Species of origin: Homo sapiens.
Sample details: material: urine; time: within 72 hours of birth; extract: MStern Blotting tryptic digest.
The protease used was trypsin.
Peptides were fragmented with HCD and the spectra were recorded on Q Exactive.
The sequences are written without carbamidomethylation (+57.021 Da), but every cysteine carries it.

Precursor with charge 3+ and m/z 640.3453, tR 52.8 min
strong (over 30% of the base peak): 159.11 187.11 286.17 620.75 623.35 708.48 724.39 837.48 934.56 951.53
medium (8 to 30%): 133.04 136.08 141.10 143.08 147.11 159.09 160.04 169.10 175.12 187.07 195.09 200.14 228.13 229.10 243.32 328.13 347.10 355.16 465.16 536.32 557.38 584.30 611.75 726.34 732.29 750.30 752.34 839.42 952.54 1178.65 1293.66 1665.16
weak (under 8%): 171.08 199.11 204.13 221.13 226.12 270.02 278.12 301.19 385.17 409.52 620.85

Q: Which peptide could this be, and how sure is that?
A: SVVAPATDGGLNLTSTFLR
Confidence in the match: secure

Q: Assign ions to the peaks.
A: a2 (159.11), b2-18 (169.10), y1 (175.12), b2 (187.11), int LN-28 (200.14), int LN (228.13), b3 (286.17), int PATD (385.17), y4 (536.32), y5 (623.35), y6 (724.39), y7 (837.48), y8 (951.53), y11 (1178.65), y12 (1293.66)

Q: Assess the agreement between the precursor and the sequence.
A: The error is -1.0 ppm relative to the theoretical m/z of 640.3459.